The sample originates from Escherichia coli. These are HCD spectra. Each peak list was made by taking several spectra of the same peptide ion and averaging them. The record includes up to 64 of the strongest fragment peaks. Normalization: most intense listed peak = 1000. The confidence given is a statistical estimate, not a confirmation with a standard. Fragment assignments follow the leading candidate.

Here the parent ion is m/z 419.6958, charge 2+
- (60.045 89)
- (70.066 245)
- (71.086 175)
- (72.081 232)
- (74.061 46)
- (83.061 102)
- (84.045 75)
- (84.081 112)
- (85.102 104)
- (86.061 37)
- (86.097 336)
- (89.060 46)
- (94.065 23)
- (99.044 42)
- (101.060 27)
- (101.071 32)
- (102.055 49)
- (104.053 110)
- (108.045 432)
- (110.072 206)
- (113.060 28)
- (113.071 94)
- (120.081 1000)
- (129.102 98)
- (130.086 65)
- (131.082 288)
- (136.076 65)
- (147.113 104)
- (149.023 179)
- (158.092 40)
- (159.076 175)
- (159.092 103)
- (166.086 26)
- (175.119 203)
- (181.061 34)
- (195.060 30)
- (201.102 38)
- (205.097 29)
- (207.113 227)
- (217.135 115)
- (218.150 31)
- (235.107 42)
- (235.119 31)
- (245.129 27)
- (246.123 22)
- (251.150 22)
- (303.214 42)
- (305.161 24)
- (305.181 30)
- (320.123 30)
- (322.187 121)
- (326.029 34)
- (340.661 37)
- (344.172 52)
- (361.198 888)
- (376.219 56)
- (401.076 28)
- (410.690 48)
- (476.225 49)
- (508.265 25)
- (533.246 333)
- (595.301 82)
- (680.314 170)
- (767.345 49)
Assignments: 175.12 y1, 361.20 y2, 476.23 y3, 533.25 y4, 680.31 y5, 340.66 y5++, 767.35 y6, 159.08 b2, 158.09 y1-NH3, 344.17 y2-NH3, 131.08 a2, 410.69 parent-H2O++, 205.10 int(FG), 207.11 int(SF-CO), 235.11 int(SF), 320.12 int(FGD), 60.05 imm S, 120.08 imm F, 159.09 imm W
Proposed sequence: ASFGDWR
Confidence: very strong, 99%
PTMs: none
Monoisotopic mass: 837.3770 Da
Intensity explained: 50%
Bond coverage: 6 of 6
Source protein: L-amino acid N-acyltransferase MnaT (mnaT, P76112)
Location: 66-72
Organism: Escherichia coli
Order taken from the database: none